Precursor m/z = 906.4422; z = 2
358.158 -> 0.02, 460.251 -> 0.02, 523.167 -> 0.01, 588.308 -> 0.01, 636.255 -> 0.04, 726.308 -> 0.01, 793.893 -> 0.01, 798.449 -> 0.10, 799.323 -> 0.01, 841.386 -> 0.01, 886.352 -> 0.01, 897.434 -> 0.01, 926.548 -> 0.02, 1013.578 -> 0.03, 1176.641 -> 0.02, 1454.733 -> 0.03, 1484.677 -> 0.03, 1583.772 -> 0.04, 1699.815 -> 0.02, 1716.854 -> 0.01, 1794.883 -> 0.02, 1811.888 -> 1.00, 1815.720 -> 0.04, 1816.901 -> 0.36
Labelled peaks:
* 460.251 = y4
* 588.308 = y5
* 798.449 = y7
* 926.548 = y8
* 1013.578 = y9
* 1176.641 = y10
* 1454.733 = y12
* 1583.772 = y13
* 358.158 = b3
* 636.255 = b5
* 799.323 = b6
* 886.352 = b7
* 841.386 = y14-NH3++
* 897.434 = precursor-H2O++
* 1811.888 = precursor
Proposed peptide: IDEYDYSKPIQGQQK
Chance of being right: 99%
Could also be: none
Chemical formula: C80H122N20O28; Intensity explained: 72%; Cleavages seen: 8 of 14; Protein: Succinate dehydrogenase [ubiquinone] flavoprotein subunit, mitochondrial (SDHA, P31040); Position in protein: 601-615; Organism: Homo sapiens; Observed mass: 1810.870 Da

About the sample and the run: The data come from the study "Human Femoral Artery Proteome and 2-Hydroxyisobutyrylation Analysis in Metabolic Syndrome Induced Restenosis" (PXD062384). The sample was sourced from Homo sapiens. Digestion protease: trypsin. Which instrument? timsTOF Pro. These are deconvoluted peaks, so an ion of higher charge, the precursor included, can appear at its 1+ m/z.